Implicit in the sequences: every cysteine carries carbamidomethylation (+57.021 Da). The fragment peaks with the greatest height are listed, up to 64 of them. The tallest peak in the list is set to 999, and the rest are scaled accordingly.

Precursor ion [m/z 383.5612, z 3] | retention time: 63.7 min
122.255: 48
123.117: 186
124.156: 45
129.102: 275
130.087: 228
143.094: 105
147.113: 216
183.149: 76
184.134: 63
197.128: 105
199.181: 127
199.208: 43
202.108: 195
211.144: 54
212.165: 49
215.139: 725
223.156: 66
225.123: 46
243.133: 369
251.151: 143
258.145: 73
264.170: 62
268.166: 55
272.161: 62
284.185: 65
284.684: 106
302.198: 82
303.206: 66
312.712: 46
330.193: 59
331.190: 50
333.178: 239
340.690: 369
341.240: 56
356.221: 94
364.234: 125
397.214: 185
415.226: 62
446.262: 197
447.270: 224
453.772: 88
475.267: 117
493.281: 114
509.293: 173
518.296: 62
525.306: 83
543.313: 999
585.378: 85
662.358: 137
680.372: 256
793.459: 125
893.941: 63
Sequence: IELLHPLGEK (prob. 0.99)
PTMs: none; Elemental formula: C53H89N13O15; Error: +1.4 ppm; Protein match: Methylmalonyl-CoA epimerase, mitochondrial (RvY_07378-1, A0A1D1V6Z4); Organism: Ramazzottius varieornatus; Stretches of unproven order: G8-E9
Annotated peaks:
y1-H2O	129.10
y1-NH3	130.09
y1	147.11
int(PL-CO)	183.15
int(PL)	211.14
a2	215.14
int(LH-CO)	223.16
b2-H2O	225.12
b2	243.13
int(LH)	251.15
y2-H2O	258.15
int(PLG)	268.17
y5++	272.16
y3	333.18
y6++	340.69
b3	356.22
int(LLH)	364.23
y4	446.26
y8++	453.77
int(ELLH)	493.28
y9-H2O++	509.29
y9++	518.30
y5-H2O	525.31
y5	543.31
y6-H2O	662.36
y6	680.37
y7	793.46

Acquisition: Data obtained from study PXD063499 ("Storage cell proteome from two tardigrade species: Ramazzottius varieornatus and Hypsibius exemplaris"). The study covers Ramazzottius varieornatus and Hypsibius exemplaris. Recorded for this sample: material: storage cells; treatment: starved 48 h. Proteins were subjected to digestion with trypsin. Fragmentation by HCD; spectra measured on Orbitrap Exploris 480.